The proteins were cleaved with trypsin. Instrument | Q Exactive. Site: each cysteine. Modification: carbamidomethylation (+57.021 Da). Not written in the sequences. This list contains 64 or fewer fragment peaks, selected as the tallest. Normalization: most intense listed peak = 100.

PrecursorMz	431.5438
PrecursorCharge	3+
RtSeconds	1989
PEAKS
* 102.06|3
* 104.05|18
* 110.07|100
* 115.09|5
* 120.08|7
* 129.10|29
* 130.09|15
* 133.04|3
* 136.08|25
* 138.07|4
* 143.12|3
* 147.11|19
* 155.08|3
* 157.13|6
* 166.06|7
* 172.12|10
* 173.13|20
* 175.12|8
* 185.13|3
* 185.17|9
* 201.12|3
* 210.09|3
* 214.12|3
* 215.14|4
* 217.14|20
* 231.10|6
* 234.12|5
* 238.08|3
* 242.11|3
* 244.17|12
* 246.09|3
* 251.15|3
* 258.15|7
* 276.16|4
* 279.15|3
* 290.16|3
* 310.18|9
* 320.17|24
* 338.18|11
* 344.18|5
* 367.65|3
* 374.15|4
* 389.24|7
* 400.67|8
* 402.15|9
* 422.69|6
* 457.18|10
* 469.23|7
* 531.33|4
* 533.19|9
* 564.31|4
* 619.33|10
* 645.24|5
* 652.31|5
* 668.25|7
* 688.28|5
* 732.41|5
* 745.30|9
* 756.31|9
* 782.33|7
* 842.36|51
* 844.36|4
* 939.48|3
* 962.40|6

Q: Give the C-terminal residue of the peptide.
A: Lysine (K).

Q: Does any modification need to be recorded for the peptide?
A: None.

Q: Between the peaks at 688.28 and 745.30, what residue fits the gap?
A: The gap is 57.02, which matches glycine (G), residue mass 57.02.

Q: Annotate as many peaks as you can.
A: {"y1": 147.11, "y2": 310.18, "y5": 688.28, "y6": 745.30, "y7": 842.36, "b2": 201.12, "y1-H2O": 129.10, "y1-NH3": 130.09, "a2": 173.13, "int. PG": 155.08, "int. PGS": 242.11, "int. IH": 251.15, "int. SIH-H2O": 320.17, "int. SIH": 338.18, "int. PGSC": 402.15, "int. PGSCM": 533.19, "imm. M": 104.05, "imm. H": 110.07, "imm. C(cam)": 133.04, "imm. Y": 136.08}

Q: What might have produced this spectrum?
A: ISIHPGSCMYK [0.95]

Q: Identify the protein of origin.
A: RNA helicase (TPHV1_40002, A0A0B7GV26, Treponema phagedenis), residues 579 to 589; number of other genes with the same peptide: 2.

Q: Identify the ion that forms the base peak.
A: The ion observed at m/z 110.07 is imm. H. It represents the immonium ion of histidine.